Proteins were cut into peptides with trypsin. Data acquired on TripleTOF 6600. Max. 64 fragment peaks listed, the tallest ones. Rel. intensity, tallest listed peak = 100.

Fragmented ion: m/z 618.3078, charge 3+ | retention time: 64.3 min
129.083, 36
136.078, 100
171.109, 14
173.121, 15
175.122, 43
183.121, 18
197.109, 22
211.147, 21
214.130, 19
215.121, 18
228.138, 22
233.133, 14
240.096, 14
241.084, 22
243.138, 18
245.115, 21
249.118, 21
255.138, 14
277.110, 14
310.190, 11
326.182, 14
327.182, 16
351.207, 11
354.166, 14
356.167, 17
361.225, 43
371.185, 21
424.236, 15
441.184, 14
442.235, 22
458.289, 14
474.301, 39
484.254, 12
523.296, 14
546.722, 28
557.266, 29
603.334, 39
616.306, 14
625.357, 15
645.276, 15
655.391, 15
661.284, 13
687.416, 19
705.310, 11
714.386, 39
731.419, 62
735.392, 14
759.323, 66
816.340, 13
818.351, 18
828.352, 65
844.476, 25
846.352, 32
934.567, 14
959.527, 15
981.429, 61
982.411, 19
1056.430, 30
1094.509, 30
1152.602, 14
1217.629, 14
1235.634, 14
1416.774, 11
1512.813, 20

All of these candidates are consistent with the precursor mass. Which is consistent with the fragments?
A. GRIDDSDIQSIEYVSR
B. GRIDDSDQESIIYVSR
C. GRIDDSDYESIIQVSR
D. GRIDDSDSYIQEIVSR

Answer: D
Matched b and y ions by option: 6 for A, 6 for B, 6 for C and 10 for D.

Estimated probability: 99%
Marked peaks:
- immonium Y, 136.078
- y1, 175.122
- b2, 214.130
- b3-NH3, 310.190
- y3, 361.225
- b4-H2O, 424.236
- b4, 442.235
- y4, 474.301
- b5, 557.266
- y5, 603.334
- y6-NH3, 714.386
- b7, 759.323
- b8-H2O, 828.352
- y7, 844.476
- b8, 846.352